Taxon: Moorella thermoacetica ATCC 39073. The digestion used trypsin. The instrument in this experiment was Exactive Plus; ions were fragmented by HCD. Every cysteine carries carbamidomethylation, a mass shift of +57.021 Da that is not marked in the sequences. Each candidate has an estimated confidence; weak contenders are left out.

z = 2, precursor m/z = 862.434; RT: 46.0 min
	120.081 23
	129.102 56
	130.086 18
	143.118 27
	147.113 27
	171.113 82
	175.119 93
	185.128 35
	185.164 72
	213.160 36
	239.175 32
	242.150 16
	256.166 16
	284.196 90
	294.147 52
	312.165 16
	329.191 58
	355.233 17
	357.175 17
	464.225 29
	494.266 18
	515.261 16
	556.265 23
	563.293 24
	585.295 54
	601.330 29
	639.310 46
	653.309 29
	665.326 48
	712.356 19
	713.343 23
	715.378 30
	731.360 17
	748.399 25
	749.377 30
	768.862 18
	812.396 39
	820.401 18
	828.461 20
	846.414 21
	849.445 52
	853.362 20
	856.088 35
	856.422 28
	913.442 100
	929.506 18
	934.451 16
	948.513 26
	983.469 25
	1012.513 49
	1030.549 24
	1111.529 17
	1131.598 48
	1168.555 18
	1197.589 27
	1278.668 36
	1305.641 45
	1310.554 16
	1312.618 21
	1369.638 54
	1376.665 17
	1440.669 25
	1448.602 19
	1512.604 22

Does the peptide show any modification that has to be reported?
Yes, as follows: oxidation on M16.

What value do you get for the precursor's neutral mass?
The value is 1722.853 Da, the product of (m/z − 1.00728) and 2.

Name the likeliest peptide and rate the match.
{"VALAGDGQVTFGNTVM[Oxidation]K": "confident, 99%"}

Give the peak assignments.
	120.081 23 [immonium F]
	129.102 56 [y1-H2O]
	130.086 18 [y1-NH3]
	143.118 27 [a2]
	147.113 27 [y1]
	171.113 82 [b2]
	175.119 93 [none]
	185.128 35 [none]
	185.164 72 [none]
	213.160 36 [none]
	239.175 32 [none]
	242.150 16 [internal LAG]
	256.166 16 [internal ALA]
	284.196 90 [b3]
	294.147 52 [y2]
	312.165 16 [none]
	329.191 58 [none]
	355.233 17 [b4]
	357.175 17 [internal LAGD]
	464.225 29 [none]
	494.266 18 [y4]
	515.261 16 [none]
	556.265 23 [none]
	563.293 24 [none]
	585.295 54 [none]
	601.330 29 [y6-CH4SO]
	639.310 46 [none]
	653.309 29 [none]
	665.326 48 [y6]
	712.356 19 [b8]
	713.343 23 [none]
	715.378 30 [none]
	731.360 17 [none]
	748.399 25 [y7-CH4SO]
	749.377 30 [none]
	768.862 18 [none]
	812.396 39 [y7]
	820.401 18 [none]
	828.461 20 [none]
	846.414 21 [none]
	849.445 52 [y8-CH4SO]
	853.362 20 [none]
	856.088 35 [none]
	856.422 28 [none]
	913.442 100 [y8]
	929.506 18 [none]
	934.451 16 [none]
	948.513 26 [y9-CH4SO]
	983.469 25 [none]
	1012.513 49 [y9]
	1030.549 24 [none]
	1111.529 17 [none]
	1131.598 48 [none]
	1168.555 18 [none]
	1197.589 27 [y11]
	1278.668 36 [none]
	1305.641 45 [y13-CH4SO]
	1310.554 16 [none]
	1312.618 21 [y12]
	1369.638 54 [y13]
	1376.665 17 [none]
	1440.669 25 [y14]
	1448.602 19 [none]
	1512.604 22 [none]

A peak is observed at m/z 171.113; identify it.
The peak at m/z 171.113 is assigned to b2, which represents the first 2 residues (VA), charge 1+.

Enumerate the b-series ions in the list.
b2, b3, b4 and b8.